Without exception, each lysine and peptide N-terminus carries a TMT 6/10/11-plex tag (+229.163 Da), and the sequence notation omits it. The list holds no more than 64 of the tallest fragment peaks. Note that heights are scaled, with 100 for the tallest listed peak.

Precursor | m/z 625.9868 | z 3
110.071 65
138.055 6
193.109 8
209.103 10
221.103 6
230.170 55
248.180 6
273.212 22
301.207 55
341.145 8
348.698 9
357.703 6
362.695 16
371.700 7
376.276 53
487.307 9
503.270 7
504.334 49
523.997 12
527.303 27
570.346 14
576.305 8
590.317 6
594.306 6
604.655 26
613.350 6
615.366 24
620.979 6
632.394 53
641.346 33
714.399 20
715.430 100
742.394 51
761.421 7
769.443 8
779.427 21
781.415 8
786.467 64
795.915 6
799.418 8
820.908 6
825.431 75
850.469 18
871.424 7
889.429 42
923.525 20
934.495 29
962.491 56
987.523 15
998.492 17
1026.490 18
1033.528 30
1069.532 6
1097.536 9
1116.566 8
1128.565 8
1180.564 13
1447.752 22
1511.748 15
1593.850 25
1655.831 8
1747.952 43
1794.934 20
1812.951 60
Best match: APENTM(+15.99)HAM(+15.99)QQK
Certainty: 99%
PTMs: oxidation on M6 and oxidation on M9 | Molecular formula: C72[13C]8H132N20[15N]2O25S2 | Backbone bonds with an ion: 10 of 11 | Protein match: F-actin cross-linking protein (ACTN1, A0A8I3RT50) | Precursor neutral mass: 1874.939 Da
Assigned peaks: 110.071 is imm H, 230.170 is tag ion, 273.212 is a1+, 301.207 is b1+, 341.145 is int(PEN), 376.276 is y1+, 487.307 is y2-NH3+, 504.334 is y2+, 527.303 is b3+, 604.655 is precursor-CH4SO+++, 613.350 is a4+, 615.366 is y3-NH3+, 632.394 is y3+, 641.346 is b4+, 714.399 is a5+, 715.430 is y4-CH4SO+, 742.394 is b5+, 761.421 is y4-H2O+, 779.427 is y4+, 786.467 is y5-CH4SO+, 825.431 is b6-CH4SO+, 850.469 is y5+, 871.424 is b6-H2O+, 889.429 is b6+, 923.525 is y6-CH4SO+, 962.491 is b7-CH4SO+, 987.523 is y6+, 998.492 is a7+, 1026.490 is b7+, 1033.528 is b8-CH4SO+, 1180.564 is b9-CH4SO+, 1511.748 is y11-CH4SO+

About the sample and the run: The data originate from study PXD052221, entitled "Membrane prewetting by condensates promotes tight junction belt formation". Organism of origin: Canis lupus familiaris. Sample details: strain: MDCK-II. Digest: trypsin. Mass spectrometer: Orbitrap Fusion Lumos.